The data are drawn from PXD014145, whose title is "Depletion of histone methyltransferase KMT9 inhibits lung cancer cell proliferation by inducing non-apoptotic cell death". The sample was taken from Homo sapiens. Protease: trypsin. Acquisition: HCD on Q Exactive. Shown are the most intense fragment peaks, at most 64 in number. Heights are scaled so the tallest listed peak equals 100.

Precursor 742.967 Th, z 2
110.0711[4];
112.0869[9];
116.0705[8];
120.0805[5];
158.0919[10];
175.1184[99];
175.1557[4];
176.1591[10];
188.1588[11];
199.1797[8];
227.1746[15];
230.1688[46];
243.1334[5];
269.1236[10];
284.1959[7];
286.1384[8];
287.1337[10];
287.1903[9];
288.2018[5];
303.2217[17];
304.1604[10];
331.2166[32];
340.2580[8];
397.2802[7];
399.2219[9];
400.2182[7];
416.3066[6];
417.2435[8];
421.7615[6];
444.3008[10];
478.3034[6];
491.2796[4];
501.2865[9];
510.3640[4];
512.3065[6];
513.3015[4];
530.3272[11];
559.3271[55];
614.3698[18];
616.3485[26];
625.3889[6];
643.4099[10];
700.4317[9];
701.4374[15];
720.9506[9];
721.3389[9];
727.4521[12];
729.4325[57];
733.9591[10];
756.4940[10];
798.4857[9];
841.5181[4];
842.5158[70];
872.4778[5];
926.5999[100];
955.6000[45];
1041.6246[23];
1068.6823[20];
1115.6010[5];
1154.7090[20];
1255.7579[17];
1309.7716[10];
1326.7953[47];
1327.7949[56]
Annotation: 175.1184 (y(1)) | 304.1604 (y(2)) | 417.2435 (y(3)) | 530.3272 (y(4)) | 643.4099 (y(5)) | 756.4940 (y(6)) | 926.5999 (y(8)) | 1041.6246 (y(9)) | 1154.7090 (y(10)) | 331.2166 (b(1)) | 444.3008 (b(2)) | 559.3271 (b(3)) | 616.3485 (b(4)) | 729.4325 (b(5)) | 842.5158 (b(6)) | 955.6000 (b(7)) | 1068.6823 (b(8)) | 158.0919 (y(1)-NH3) | 287.1337 (y(2)-NH3) | 400.2182 (y(3)-NH3) | 513.3015 (y(4)-NH3) | 512.3065 (y(9)-H2O++) | 303.2217 (a(1)) | 416.3066 (a(2)) | 701.4374 (a(5)) | 733.9591 (precursor-H2O++) | 199.1797 (IL-CO internal) | 227.1746 (IL internal) | 243.1334 (IE internal) | 284.1959 (GIL internal) | 286.1384 (IDG internal) | 340.2580 (ILL internal) | 397.2802 (GILL internal) | 399.2219 (IDGI internal) | 112.0869 (immonium R-NH3) | 230.1688 (intact tag)
First choice: [TMT6plex]-TIDGILLLIER (confident)
Elemental formula: C65[13C]4H122N15[15N]O19
Theoretical neutral mass: 1483.9177 Da
Bond coverage: 10 of 10
Measured neutral mass: 1483.919 Da